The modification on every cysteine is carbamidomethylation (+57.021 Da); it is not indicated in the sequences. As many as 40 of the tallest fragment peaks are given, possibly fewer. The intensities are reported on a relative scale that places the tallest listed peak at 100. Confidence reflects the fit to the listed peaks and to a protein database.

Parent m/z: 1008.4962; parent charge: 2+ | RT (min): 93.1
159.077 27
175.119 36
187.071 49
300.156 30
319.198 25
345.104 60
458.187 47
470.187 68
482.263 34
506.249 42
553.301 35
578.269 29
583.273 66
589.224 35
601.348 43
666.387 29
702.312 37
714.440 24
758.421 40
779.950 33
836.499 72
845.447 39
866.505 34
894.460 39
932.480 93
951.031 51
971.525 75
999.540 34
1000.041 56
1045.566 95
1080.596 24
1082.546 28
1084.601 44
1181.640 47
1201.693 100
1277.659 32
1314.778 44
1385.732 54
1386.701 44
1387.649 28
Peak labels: y3 = 319.198, y4 = 482.263, y5 = 553.301, y6 = 666.387, y8 = 866.505, y10 = 1080.596, y11 = 1181.640, y13 = 1385.732, b2 = 187.071, b3 = 300.156, a2 = 159.077
ID: DALDSEGFTDVSILAYTAK (0.99)
Chemical formula: C89H138N20O33
Mass error: +2.1 ppm
Matched intensity: 21%
Protein match: Delta-aminolevulinic acid dehydratase (ALAD, D8LEC7)
Location: 261-279

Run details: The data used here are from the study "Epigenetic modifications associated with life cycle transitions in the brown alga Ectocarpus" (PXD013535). Sample: Ectocarpus siliculosus. The sample: strain: Ec32; material: histones from isolated nuclei; extract: acid-extracted histones, SDS-PAGE gel band, protease digest. Peptides were produced with trypsin as the protease. How were the spectra acquired? On Q Exactive HF-X, using HCD.